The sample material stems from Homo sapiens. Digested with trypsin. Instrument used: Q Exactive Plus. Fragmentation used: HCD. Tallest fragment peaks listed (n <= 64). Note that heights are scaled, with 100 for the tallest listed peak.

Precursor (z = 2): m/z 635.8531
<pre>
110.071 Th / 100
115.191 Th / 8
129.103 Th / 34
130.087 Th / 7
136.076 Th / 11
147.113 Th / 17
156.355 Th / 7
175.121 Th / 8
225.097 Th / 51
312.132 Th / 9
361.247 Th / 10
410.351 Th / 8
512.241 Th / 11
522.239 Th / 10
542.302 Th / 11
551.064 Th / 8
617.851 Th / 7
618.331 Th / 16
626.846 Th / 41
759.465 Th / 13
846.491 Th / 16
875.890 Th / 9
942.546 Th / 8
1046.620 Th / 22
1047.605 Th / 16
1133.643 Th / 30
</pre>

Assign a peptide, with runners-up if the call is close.
HSSISPSTLTLK (prob. 99%)

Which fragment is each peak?
147.113 -> y1+, 361.247 -> y3+, 759.465 -> y7+, 846.491 -> y8+, 1046.620 -> y10+, 1133.643 -> y11+, 225.097 -> b2+, 312.132 -> b3+, 512.241 -> b5+, 129.103 -> y1-H2O+, 130.087 -> y1-NH3+, 942.546 -> y9-NH3+, 626.846 -> p-H2O++, 110.071 -> imm. H